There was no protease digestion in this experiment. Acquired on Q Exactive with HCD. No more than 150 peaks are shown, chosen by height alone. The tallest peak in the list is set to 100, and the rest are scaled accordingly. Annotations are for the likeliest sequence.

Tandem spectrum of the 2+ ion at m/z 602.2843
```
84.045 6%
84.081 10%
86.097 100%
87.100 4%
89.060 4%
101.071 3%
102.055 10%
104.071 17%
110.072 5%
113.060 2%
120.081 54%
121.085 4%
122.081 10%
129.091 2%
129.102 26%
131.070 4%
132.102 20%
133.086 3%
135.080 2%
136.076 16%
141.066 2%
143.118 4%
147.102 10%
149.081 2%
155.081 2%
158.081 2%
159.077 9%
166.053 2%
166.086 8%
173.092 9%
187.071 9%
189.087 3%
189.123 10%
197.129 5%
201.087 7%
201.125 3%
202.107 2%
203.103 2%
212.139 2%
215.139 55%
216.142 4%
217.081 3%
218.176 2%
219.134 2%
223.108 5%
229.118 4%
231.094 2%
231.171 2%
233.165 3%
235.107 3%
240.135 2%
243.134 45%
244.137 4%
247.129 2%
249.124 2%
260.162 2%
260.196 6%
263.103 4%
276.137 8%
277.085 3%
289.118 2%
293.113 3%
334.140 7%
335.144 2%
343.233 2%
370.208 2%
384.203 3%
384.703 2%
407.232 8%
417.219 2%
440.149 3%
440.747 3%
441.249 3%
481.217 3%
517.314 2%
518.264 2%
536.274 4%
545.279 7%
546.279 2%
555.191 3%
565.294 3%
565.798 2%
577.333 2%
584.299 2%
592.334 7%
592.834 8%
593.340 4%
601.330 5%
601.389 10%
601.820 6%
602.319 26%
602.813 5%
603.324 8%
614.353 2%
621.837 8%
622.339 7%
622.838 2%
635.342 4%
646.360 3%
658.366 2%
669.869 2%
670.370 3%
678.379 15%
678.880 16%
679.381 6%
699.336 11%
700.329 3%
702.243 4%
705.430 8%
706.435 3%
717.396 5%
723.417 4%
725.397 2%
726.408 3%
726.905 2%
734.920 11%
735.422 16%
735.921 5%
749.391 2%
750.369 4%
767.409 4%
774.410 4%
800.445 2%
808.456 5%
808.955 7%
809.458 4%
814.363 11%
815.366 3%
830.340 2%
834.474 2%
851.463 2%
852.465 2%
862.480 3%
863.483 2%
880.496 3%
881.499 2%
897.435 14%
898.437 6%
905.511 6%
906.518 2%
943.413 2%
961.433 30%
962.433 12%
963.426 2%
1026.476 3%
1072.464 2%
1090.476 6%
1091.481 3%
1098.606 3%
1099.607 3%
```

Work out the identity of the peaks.
132.102 → y1 +L
260.196 → y2 +K
407.232 → y3 +M[+15.9949]
536.274 → y4 +E
699.336 → y5 +Y
814.363 → y6 +D
961.433 → y7 +F
481.217 → y7^2+
1090.476 → y8 +E
243.134 → b2 +LE
1072.464 → b8
343.233 → y3-64
518.264 → y4-18
635.342 → y5-64
750.369 → y6-64
897.435 → y7-64
943.413 → y7-18
1026.476 → y8-64
215.139 → a2
235.107 → int(FD-28)
263.103 → int(FD)
276.137 → int(M[+15.9949]K)
277.085 → int(EM[+15.9949])
293.113 → int(YE)
440.149 → int(YEM[+15.9949])
84.045 → E-18 immonium
84.081 → K-17 immonium
86.097 → L/I immonium
102.055 → E immonium
120.081 → F immonium
136.076 → Y immonium
87.100 → L/I immonium 13C
121.085 → F immonium 13C
216.142 → a2 13C
244.137 → b2 13C
815.366 → y6 13C
898.437 → y7-64 13C
962.433 → y7 13C
1091.481 → y8 13C

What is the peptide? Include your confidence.
LEFDYEM[+15.9949]KL
Certainty: secure, 99%

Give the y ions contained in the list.
y1, y2, y3, y4, y5, y6, y7 and y8.

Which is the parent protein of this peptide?
Sister chromatid cohesion protein DCC1 (DSCC1, Q9BVC3), residues 198 to 206.

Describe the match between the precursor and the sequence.
+0.9 ppm, based on a calculated m/z of 602.2837.